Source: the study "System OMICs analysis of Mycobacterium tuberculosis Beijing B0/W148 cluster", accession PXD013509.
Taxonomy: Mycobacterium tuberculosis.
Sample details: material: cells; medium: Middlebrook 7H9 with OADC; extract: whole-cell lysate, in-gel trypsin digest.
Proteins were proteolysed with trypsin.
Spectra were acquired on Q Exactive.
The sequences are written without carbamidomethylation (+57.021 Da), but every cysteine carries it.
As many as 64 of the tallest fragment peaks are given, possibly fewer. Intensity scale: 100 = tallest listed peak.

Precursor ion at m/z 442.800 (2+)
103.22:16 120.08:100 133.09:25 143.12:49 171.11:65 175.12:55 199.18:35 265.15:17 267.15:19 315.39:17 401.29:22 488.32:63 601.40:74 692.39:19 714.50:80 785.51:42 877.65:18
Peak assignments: {"714.50": "y6", "601.40": "y5", "171.11": "b2", "488.32": "y4", "175.12": "y1", "143.12": "a2", "401.29": "y3"}
Proposed sequence: VALLSLLR
Match probability: 0.99
Also possible: none
Molecular formula: C41H77N11O10 | Monoisotopic mass: 883.5855 Da | Explained intensity: 57% | Backbone bonds with an ion: 5 of 7 | Observed mass: 883.585 Da | Order not fixed by the main ion series: V1-A2